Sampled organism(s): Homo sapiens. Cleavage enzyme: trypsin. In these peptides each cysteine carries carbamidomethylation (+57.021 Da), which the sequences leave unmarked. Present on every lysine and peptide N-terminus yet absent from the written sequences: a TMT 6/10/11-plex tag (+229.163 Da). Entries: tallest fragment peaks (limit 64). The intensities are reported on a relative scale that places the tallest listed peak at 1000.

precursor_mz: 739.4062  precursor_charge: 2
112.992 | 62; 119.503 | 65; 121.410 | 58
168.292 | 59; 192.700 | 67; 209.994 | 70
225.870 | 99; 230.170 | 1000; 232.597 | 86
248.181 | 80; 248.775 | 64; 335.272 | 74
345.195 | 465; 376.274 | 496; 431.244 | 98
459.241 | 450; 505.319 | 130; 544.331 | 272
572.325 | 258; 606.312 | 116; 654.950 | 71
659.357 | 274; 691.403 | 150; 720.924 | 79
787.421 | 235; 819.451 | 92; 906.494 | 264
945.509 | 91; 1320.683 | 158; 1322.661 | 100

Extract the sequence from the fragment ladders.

The neutral mass of the precursor (m/z 739.4062, 2+) is 1476.798 Da.

y ladder (C-terminus first), start = water + proton (19.018):
y1 376.274: +357.256 = K(+229.16)
y2 505.319: +129.045 = E
y3 691.403: +186.084 = W
y4 819.451: +128.048 = Q
y5 906.494: +87.043 = S
Mass difference, last y ion to MH+: 571.31 = a gap (residues unknown)

b ions, from the N-terminus, starting at a proton (1.007):
b1 345.195: +344.188 = D with the terminal +229.16
b2 459.241: +114.046 = N
b3 572.325: +113.084 = L/I
b4 659.357: +87.032 = S
b5 787.421: +128.064 = Q
From the last b ion up to MH+ less water: 672.37 = a gap (residues unknown)

Answer: the peptide is DNLSQWEK, with calculated mass 1476.798 Da. The ladders do not distinguish L from I.

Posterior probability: 99%
Peaks accounted for: cleaved tag 230.170, y1 376.274, b1 345.195, b2 459.241, b4 659.357, a3 544.331, y5 906.494, b3 572.325, b5 787.421, y3 691.403, y2 505.319, a2 431.244, y4 819.451